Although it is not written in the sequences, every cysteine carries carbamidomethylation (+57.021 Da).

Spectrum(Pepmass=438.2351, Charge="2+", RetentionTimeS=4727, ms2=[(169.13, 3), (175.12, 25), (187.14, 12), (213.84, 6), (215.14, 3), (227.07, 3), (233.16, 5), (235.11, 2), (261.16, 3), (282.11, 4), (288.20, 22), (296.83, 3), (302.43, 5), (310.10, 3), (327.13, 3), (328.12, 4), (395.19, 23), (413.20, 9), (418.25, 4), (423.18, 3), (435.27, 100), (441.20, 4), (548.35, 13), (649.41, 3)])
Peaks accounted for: y1 +R at 175.12; y2 +L at 288.20; y3 +F at 435.27; y4 +L at 548.35; b3 +[Gln->pyro-Glu]-QTD at 328.12; b4 +L at 441.20; y3-17 at 418.25; b3-18 at 310.10; b4-18 at 423.18; a4 at 413.20; internal-LF-28 at 233.16; internal-LF at 261.16
Matches:
#1 [Gln->pyro-Glu]-QTDLFLR [0.45]
#2 [Gln->pyro-Glu]-QTLDFLR [0.30]
Two adjacent residues could be the other way round.
Measured neutral mass: 874.456 Da

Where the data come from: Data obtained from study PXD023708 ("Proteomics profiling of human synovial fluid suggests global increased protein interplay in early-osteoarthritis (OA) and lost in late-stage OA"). This one is from Homo sapiens. The sample: material: synovial fluid; clinical group: knee osteoarthritis. Protease: trypsin. Instrument used: Q Exactive HF-X. Fragmentation used: HCD.